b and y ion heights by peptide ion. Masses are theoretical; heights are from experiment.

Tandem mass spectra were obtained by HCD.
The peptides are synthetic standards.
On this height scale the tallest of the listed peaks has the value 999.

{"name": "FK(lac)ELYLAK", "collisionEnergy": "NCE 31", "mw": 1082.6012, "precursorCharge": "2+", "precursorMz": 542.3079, "peaks": [[147.113, 882, "y1"], [218.150, 750, "y2"], [331.234, 320, "y3"], [348.192, 424, "b2"], [377.195, 19, "b5++"], [468.774, 112, "y7++"], [477.234, 354, "b3"], [494.297, 183, "y4"], [590.318, 204, "b4"], [607.381, 237, "y5"], [736.424, 999, "y6"], [753.382, 77, "b5"], [936.540, 354, "y7"]]}

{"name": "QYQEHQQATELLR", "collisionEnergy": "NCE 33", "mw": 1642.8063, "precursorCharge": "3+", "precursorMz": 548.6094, "peaks": [[175.119, 764, "y1"], [288.203, 204, "y2"], [292.129, 109, "b2"], [316.192, 31, "y5++"], [343.648, 51, "b5++"], [401.287, 421, "y3"], [407.678, 36, "b6++"], [420.188, 31, "b3"], [530.330, 516, "y4"], [549.230, 29, "b4"], [612.820, 50, "y10++"], [622.271, 37, "b10++"], [631.377, 999, "y5"], [676.849, 85, "y11++"], [686.289, 72, "b5"], [702.414, 835, "y6"], [735.355, 61, "b12++"], [758.381, 124, "y12++"], [814.348, 114, "b6"], [830.473, 521, "y7"], [958.532, 370, "y8"], [1095.591, 60, "y9"], [1224.633, 39, "y10"]]}

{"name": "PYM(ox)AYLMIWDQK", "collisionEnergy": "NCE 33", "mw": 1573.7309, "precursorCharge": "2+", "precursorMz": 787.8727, "peaks": [[147.113, 473, "y1"], [261.123, 828, "b2"], [275.171, 544, "y2"], [390.198, 464, "y3"], [408.159, 999, "b3"], [479.196, 490, "b4"], [576.278, 998, "y4"], [642.259, 291, "b5"], [689.362, 493, "y5"], [739.346, 62, "y11++"], [755.343, 332, "b6"], [820.402, 628, "y6"], [886.384, 284, "b7"], [933.486, 592, "y7"], [999.468, 76, "b8"], [1096.550, 460, "y8"], [1167.587, 620, "y9"], [1314.622, 211, "y10"], [1477.685, 74, "y11"]]}

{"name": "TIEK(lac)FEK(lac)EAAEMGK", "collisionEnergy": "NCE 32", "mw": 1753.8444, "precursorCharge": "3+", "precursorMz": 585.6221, "peaks": [[147.113, 313, "y1"], [168.091, 58, "y3++"], [204.134, 927, "y2"], [215.139, 662, "b2"], [268.131, 56, "y5++"], [335.175, 726, "y3"], [344.182, 321, "b3"], [464.217, 271, "y4"], [535.254, 614, "y5"], [544.298, 217, "b4"], [606.284, 999, "y10++"], [606.292, 999, "y6"], [735.334, 423, "y7"], [770.864, 21, "y12++"], [820.409, 215, "b6"], [935.450, 112, "y8"], [1020.525, 18, "b7"], [1211.561, 20, "y10"]]}

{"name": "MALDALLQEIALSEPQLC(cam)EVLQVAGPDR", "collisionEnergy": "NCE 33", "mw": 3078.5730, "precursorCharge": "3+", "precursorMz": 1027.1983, "peaks": [[175.119, 999, "y1"], [444.220, 168, "y4"], [515.257, 107, "y5"], [542.293, 59, "y10++"], [614.326, 90, "y6"], [615.317, 105, "b6"], [742.384, 86, "y7"], [791.406, 81, "y14++"], [855.468, 117, "y8"], [954.537, 68, "y9"], [985.502, 97, "b9"], [1083.579, 103, "y10"], [1169.623, 65, "b11"], [1243.610, 120, "y11"], [1356.694, 85, "y12"], [1581.805, 115, "y14"]]}

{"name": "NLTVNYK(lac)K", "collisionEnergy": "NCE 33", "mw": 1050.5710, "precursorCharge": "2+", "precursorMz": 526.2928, "peaks": [[147.113, 80, "y1"], [228.134, 290, "b2"], [312.671, 3, "y4++"], [329.182, 68, "b3"], [347.229, 389, "y2"], [362.205, 13, "y5++"], [412.729, 3, "y6++"], [428.250, 7, "b4"], [469.271, 4, "y7++"], [510.292, 231, "y3"], [624.335, 474, "y4"], [705.357, 4, "b6"], [723.404, 401, "y5"], [824.451, 999, "y6"], [937.535, 30, "y7"]]}

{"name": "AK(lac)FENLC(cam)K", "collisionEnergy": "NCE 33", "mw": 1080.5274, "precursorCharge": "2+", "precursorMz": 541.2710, "peaks": [[147.113, 408, "y1"], [272.160, 999, "b2"], [419.229, 112, "b3"], [548.271, 36, "b4"], [662.314, 39, "b5"], [775.398, 23, "b6"]]}

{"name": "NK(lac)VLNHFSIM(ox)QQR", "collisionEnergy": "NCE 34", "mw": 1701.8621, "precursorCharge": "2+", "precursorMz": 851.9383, "peaks": [[175.119, 217, "y1"], [303.178, 39, "y2"], [315.166, 999, "b2"], [414.235, 370, "b3"], [431.236, 39, "y3"], [527.319, 65, "b4"], [531.761, 47, "y8++"], [578.271, 39, "y4"], [645.325, 40, "y10++"], [691.356, 30, "y5"], [694.859, 25, "y11++"], [764.882, 29, "b12++"], [778.388, 101, "y6"], [925.456, 193, "y7"], [1062.515, 79, "y8"], [1176.558, 114, "y9"], [1272.641, 37, "b10"], [1289.642, 142, "y10"], [1388.710, 46, "y11"]]}

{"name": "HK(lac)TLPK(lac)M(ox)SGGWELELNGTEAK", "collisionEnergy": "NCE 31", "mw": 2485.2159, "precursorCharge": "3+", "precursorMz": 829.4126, "peaks": [[147.113, 164, "y1"], [218.150, 386, "y2"], [253.134, 25, "y5++"], [310.156, 8, "y6++"], [325.187, 37, "b5++"], [338.182, 514, "b2"], [347.193, 115, "y3"], [439.230, 327, "b3"], [448.240, 115, "y4"], [487.761, 18, "y9++"], [498.763, 219, "b7++"], [505.262, 392, "y5"], [542.279, 59, "b8++"], [552.283, 29, "y10++"], [552.314, 999, "b4"], [570.790, 36, "b9++"], [599.300, 85, "b10++"], [619.305, 528, "y6"], [649.367, 91, "b5"], [692.340, 210, "b11++"], [702.344, 6, "y13++"], [732.389, 654, "y7"], [756.861, 145, "b12++"], [813.403, 278, "b13++"], [849.483, 468, "b6"], [861.431, 683, "y8"], [967.962, 29, "y17++"], [974.515, 719, "y9"], [996.518, 132, "b7"], [1070.523, 17, "b18++"], [1083.550, 101, "b8"], [1103.558, 616, "y10"], [1140.572, 118, "b9"], [1197.593, 321, "b10"], [1289.637, 19, "y11"], [1346.659, 112, "y12"], [1383.673, 60, "b11"], [1403.680, 119, "y13"], [1490.712, 140, "y14"], [1512.715, 8, "b12"], [1625.799, 6, "b13"], [1637.748, 13, "y15"]]}